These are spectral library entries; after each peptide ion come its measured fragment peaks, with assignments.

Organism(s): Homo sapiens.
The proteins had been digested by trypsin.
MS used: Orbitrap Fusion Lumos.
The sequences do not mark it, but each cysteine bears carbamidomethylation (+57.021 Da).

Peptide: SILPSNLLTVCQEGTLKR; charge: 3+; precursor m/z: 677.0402
159.091 54
164.919 50
171.148 120
173.128 999 a(2)
175.118 214 y(1)
183.112 57 b(2)-H2O
183.148 80 int LP-CO
185.093 66 int PS
189.090 53
197.127 63 int LT-H2O
200.139 97 y(3)-NH3++
201.123 609 b(2)
211.144 76 int LP
215.138 58 int LT
226.118 144
227.177 63
233.165 374
261.160 58
279.288 52
296.196 70 b(3)-H2O
299.135 219 int PSN
314.207 93 b(3)
339.203 102
373.121 56
376.994 68
384.224 159
412.220 220 int LPSN
496.258 102 y(8)++
496.748 67
525.303 150 int PSNLL
548.325 182
572.645 86
572.977 145
574.368 132 y(5)
575.379 64
608.336 83
642.285 56
653.358 78
658.388 186
662.399 94
668.369 81
678.865 70
703.408 155 y(6)
757.454 176
790.463 72
809.928 71 y(14)++
831.461 165 y(7)
858.456 510 y(15)++
870.535 191
877.485 114
914.992 150 y(16)++
915.510 135
975.508 78
977.492 86
978.531 193
991.495 359 y(8)
1076.536 78
1090.550 120 y(9)
1091.568 92
1093.561 529
1095.644 106
1125.584 107
1191.614 643 y(10)
1304.706 207 y(11)
Certainty: confident, 99%

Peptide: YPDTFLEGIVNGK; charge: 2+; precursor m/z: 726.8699
129.102 249 y(1)-H2O
136.075 999 Y immonium
147.112 215 y(1)
185.091 155 int PD-CO
185.164 94
186.124 100 y(2)-H2O
204.134 556 y(2)
213.087 686 int PD
233.128 411 a(2)
261.123 237 b(2)
261.157 88 int FL
283.140 117
296.123 258 int PDT-H2O
300.153 86 int LEG
301.151 260 y(3)-NH3
314.134 578 int PDT
317.220 79
318.177 924 y(3)
376.150 288 b(3)
400.219 177 y(4)-NH3
415.198 80
417.245 612 y(4)
433.208 138
443.192 127
449.200 96 a(4)
459.189 110 b(4)-H2O
461.203 283 int PDTF
477.199 160 b(4)
530.331 80 y(5)
546.289 174
570.327 115 y(6)-NH3
574.285 146 int PDTFL
587.351 739 y(6)
596.278 132
606.265 79
624.267 98 b(5)
636.332 227 y(12)-H2O++
645.338 434 y(12)++
698.381 137 y(7)-H2O
699.376 92
703.328 127 int PDTFLE
716.393 838 y(7)
717.860 98 prec-H2O++
718.364 160 prec-NH3++
760.358 80
802.461 84
812.453 84 y(8)-NH3
829.477 709 y(8)
831.465 108
845.434 84
846.420 99
873.434 115
923.410 98 b(8)
924.424 128
976.545 504 y(9)
1036.493 110 b(9)
1060.578 93
1077.592 444 y(10)
1079.580 110
1175.596 103 y(11)-NH3
1192.619 716 y(11)
1242.641 87
1289.667 188 y(12)
1290.674 217 y(12) 13C
Certainty: confident, 99%

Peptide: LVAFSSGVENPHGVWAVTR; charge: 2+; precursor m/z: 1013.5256
167.809 57
175.118 196 y(1)
185.164 240 a(2)
207.111 84 int FS-CO
213.159 193 b(2)
235.106 67 int FS
245.077 112
276.166 225 y(2)
284.197 307 b(3)
387.426 65
423.235 257
433.163 78
435.119 68
446.276 126 y(4)
524.283 451
543.305 92
583.816 73
632.352 253 y(5)
687.346 276
737.357 97
786.480 94
788.407 728
871.933 128 y(16)++
899.425 123
907.453 302 y(17)++
916.448 468
921.432 132
1004.511 123 b(10)
1008.481 155
1022.552 899 y(9)
1102.527 636
1136.589 388 y(10)
1141.504 88
1262.557 999
1265.635 462 y(11)
1364.680 134
1390.618 200
1395.671 91
1421.719 218 y(13)
1422.703 105
1447.639 907
1508.757 357 y(14)
1576.688 272
1595.784 371 y(15)
1691.692 134
1742.839 124 y(16)
1814.790 95
Certainty: confident, 99%